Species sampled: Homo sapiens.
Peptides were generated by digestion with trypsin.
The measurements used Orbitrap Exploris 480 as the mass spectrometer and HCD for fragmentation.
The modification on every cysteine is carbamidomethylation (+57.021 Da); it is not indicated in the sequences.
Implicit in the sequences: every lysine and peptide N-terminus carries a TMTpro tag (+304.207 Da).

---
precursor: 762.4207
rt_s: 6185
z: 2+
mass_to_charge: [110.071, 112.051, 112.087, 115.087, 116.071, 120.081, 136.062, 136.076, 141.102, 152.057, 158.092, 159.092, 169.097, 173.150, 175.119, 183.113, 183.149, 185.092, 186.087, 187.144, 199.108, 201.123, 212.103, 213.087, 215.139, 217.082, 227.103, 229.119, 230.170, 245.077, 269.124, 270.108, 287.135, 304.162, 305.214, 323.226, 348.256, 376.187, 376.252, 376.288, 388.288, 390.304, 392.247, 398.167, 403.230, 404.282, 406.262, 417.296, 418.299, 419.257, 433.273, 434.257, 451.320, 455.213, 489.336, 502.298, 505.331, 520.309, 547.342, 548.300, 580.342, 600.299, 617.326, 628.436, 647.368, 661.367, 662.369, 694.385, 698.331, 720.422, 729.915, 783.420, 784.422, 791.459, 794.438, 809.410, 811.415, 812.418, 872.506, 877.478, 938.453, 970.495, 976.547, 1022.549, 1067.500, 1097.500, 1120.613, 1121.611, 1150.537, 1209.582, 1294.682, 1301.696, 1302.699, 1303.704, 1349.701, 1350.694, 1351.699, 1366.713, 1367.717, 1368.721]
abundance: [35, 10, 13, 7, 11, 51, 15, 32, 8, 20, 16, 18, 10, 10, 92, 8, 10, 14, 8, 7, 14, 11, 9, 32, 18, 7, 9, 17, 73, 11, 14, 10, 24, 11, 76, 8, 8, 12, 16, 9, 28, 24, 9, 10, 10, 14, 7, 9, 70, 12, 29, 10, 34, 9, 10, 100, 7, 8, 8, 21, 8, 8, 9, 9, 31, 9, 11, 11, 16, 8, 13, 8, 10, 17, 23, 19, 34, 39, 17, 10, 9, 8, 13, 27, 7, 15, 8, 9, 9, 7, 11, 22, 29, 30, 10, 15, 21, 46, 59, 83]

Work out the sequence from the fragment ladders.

Given a precursor m/z of 762.4207 and a charge of 2+, the neutral mass equals 1522.827 Da.

y ladder (C-terminus first), start = water + proton (19.018):
y1 175.119: +156.101 = R
y2 304.162: +129.043 = E
y3 403.230: +99.068 = V
y4 502.298: +99.068 = V
y5 617.326: +115.028 = D
y7 877.478: +260.152 = a gap that could be F + L/I
y8 976.547: +99.069 = V
From the last y ion to the intact peptide (MH+): 547.29 = a gap that could be D + Q, or E + N, after taking off the terminal +304.21

Stepping through the b ions from the N-terminus, beginning from a proton (1.007):
b1 419.257: +418.250 = N with the terminal +304.21
b2 548.300: +129.043 = E
b3 647.368: +99.068 = V
b4 794.438: +147.070 = F
b6 1022.549: +228.111 = a gap that could be D + L/I, or E + V, or M + P
b7 1121.611: +99.062 = V
Remainder from the last b ion to MH+ minus water: 384.21 = an open gap

Given the precursor mass, the b ion at 794.438 and the y ion at 617.326 break bonds that are 113.08 apart: L/I

It matches NEVFLDVVER, which is 1522.832 Da by calculation. These steps cannot tell L from I.

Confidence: very strong
Fragment ions:
  112.087 R-NH3 immonium
  120.081 F immonium
  158.092 y1-NH3
  175.119 y1
  287.135 y2-NH3
  304.162 y2
  305.214 intact tag
  376.187 EVF internal
  403.230 y3
  419.257 b1
  502.298 y4
  520.309 a2
  548.300 b2
  600.299 y5-NH3
  617.326 y5
  647.368 b3
  794.438 b4
  877.478 y7
  976.547 y8
  1022.549 b6
  1121.611 b7